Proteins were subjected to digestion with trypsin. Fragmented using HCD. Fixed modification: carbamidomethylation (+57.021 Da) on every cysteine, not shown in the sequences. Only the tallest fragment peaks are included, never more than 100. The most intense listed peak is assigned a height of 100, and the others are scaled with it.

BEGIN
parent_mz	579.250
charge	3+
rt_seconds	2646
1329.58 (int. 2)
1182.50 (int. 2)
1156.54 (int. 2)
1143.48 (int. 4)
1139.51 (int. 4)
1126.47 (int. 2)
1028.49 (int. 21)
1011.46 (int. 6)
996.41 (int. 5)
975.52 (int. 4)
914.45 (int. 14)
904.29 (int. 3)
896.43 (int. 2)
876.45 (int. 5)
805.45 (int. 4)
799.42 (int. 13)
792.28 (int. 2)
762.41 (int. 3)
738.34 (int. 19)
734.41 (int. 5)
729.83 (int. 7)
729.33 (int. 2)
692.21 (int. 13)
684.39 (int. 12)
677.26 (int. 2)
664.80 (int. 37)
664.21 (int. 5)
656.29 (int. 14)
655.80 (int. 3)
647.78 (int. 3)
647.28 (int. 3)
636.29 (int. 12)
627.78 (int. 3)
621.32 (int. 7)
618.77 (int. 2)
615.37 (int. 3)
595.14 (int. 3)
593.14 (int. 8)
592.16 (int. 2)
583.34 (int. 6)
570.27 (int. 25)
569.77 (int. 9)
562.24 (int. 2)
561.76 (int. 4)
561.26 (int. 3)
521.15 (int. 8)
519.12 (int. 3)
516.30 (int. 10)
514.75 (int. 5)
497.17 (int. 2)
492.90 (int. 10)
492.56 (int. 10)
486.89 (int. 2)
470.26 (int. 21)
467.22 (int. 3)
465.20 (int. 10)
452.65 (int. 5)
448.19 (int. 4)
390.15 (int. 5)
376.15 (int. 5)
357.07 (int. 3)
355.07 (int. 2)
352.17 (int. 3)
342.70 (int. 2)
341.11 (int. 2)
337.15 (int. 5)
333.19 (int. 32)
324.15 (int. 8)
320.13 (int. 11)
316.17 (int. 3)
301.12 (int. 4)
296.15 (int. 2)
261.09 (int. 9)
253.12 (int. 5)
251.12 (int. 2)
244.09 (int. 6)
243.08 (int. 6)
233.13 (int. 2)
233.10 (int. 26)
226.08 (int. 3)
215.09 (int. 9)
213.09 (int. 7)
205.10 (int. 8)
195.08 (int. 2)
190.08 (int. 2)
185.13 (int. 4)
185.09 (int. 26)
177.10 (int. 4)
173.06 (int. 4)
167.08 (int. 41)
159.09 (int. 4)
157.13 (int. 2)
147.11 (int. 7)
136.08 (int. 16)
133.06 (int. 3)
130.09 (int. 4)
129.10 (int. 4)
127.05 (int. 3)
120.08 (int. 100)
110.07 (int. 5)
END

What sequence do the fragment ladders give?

Since the precursor at m/z 579.250 has charge 3+, its neutral mass is 1734.728 Da.

Beginning at water plus a proton (19.018), read the y ions from the C-terminus:
y1 147.11: +128.09 = K
y2 333.19: +186.08 = W
y3 470.26: +137.07 = H
y4 583.34: +113.08 = L/I
y5 684.39: +101.05 = T
y6 799.42: +115.03 = D
y7 914.45: +115.03 = D
y8 1028.49: +114.04 = N
y9 1156.54: +128.05 = Q
Delta mass, final y ion to intact peptide (MH+): 579.20 = an unassigned stretch

Together the steps give {579.20}QNDDTLHWK, with each open stretch written as its mass. Read L as L or I.

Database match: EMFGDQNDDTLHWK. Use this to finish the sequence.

The gap of 579.20 is EMFGD, calculated 579.200.
Peptide mass: 1734.731 Da (calculated).

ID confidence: fairly confident, 90%
Peak labels:
y1	147.11
y2	333.19
y3	470.26
y4	583.34
y5	684.39
y5²⁺	342.70
y6	799.42
y7	914.45
y8	1028.49
y8²⁺	514.75
y9	1156.54
y10²⁺	636.29
y11²⁺	664.80
y12²⁺	738.34
y12³⁺	492.56
b2	261.09
y1-H2O	129.10
y1-NH3	130.09
y2-NH3	316.17
y7-H2O	896.43
y8-NH3	1011.46
y9-NH3	1139.51
y9-H2O²⁺	569.77
y9-NH3²⁺	570.27
y10-NH3²⁺	627.78
y11-H2O²⁺	655.80
y11-NH3²⁺	656.29
y12-H2O²⁺	729.33
y12-NH3²⁺	729.83
b2-H2O	243.08
b3-H2O	390.15
a2	233.10
internal-GD	173.06
internal-FG-CO	177.10
internal-FG	205.10
internal-DQ	244.09
internal-HW-CO	296.15
internal-GDQ	301.12
internal-FGD	320.13
internal-HW	324.15
internal-FGDQ	448.19
Imm-H	110.07
Imm-F	120.08
Imm-W	159.09
y12³⁺ isotope	492.90